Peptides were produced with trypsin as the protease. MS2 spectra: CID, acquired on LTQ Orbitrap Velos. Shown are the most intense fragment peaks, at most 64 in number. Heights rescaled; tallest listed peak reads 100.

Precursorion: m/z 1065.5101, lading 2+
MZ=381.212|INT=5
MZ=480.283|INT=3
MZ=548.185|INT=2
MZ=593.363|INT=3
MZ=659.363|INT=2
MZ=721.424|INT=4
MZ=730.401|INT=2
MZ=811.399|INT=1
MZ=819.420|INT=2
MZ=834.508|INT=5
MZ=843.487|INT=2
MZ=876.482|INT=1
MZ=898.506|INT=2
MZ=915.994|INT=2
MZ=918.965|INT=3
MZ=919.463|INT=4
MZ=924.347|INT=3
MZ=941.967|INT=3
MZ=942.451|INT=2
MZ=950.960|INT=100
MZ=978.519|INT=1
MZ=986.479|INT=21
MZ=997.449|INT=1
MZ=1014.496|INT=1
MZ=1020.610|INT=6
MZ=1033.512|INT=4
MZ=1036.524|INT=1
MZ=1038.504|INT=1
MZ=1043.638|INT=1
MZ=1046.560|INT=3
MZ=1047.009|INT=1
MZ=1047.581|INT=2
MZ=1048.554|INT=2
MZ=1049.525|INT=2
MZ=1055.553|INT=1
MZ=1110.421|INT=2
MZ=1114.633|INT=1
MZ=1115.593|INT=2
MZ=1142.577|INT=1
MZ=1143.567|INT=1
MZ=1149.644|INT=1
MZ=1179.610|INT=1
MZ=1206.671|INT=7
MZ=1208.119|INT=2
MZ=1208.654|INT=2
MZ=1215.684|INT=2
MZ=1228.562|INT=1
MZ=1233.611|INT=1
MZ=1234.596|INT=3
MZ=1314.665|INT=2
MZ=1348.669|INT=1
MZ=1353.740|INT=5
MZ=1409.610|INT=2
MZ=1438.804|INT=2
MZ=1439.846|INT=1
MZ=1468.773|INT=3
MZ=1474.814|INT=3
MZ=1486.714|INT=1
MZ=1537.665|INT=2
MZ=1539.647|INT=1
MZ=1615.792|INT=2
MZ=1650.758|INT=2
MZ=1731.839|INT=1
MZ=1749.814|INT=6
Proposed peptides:
1. SAAPGMM[Oxidation]DFGESVLQLVSFK, 90%
2. SAAPGM[Oxidation]MDFGESVLQLVSFK, 10%
The doubt is over which residue is modified.
Calculated mass: 2129.0173 Da
Mass error: -5.5 ppm
Explained intensity: 75%
Cleavages seen: 13 of 19
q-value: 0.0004
Measured neutral mass: 2129.006 Da
Peak identities under the best match:
381.212: y3
480.283: y4
548.185: int(PGMM[Oxidation]D)
593.363: y5
721.424: y6
834.508: y7
918.965: y17-CH4SO^2
919.463: y17-CH4SO^2+i
924.347: b9
941.967: y17-H2O^2
942.451: y17-NH3^2
950.960: y17^2
986.479: y18^2
1020.610: y9
1033.512: precursor-CH4SO^2
1110.421: b11
1149.644: y10
1206.671: y11
1353.740: y12
1409.610: b14
1468.773: y13
1537.665: b15
1615.792: y14
1650.758: b16
1749.814: b17